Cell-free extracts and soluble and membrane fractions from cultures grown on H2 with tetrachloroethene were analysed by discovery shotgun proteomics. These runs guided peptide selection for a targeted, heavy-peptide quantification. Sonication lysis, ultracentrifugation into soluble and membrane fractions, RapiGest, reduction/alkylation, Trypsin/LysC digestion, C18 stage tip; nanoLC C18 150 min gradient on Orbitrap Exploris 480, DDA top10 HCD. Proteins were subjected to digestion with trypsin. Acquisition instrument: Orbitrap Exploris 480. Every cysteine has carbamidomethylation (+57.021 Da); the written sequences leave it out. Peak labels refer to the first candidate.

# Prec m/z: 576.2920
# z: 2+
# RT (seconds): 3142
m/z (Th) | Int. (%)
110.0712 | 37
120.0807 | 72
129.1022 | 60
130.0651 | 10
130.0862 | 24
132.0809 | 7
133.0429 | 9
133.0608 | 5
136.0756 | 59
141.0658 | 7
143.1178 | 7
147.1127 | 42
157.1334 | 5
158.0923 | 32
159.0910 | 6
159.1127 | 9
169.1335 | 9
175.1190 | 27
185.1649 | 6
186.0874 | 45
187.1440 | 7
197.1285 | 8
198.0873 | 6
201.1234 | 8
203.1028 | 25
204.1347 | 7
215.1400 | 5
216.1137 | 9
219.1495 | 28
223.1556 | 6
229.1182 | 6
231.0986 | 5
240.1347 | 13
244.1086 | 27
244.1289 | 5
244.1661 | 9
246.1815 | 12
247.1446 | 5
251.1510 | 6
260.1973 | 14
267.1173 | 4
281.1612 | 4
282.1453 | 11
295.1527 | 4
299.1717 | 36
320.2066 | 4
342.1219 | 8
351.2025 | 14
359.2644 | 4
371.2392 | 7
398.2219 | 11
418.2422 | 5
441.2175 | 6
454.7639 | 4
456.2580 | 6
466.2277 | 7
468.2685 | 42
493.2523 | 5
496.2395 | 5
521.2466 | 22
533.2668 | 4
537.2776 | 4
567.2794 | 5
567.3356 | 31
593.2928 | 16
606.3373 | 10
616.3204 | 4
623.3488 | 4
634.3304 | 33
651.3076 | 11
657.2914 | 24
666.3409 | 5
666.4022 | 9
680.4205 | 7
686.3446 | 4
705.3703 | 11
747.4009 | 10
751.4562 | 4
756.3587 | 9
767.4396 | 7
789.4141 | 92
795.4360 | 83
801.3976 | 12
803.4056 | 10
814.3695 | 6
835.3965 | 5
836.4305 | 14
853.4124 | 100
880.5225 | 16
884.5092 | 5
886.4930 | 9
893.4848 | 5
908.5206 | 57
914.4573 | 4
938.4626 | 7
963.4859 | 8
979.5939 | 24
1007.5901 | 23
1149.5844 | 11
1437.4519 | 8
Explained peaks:
y1 +K 147.1127
y3 +M[Oxidation]F 441.2175
y5 +SE 657.2914
y6 +V 756.3587
y7 +P 853.4124
b2 +NA 186.0874
b3 +I 299.1717
y1-H2O 129.1022
y1-NH3 130.0862
y5-CH4SO 593.2928
y7-CH4SO 789.4141
y7-H2O 835.3965
b3-H2O 281.1612
b3-NH3 282.1453
a2 158.0923
F immonium 120.0807
Suggested sequence: NAIPVSEM[Oxidation]FK - 99%
Modifications: oxidation on M8
Error: +0.2 ppm
Share of listed intensity explained: 36%
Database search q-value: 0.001
Termini: one end was not made by the enzyme
Stretches of unproven order: N1-A2, S6-E7, M8-F9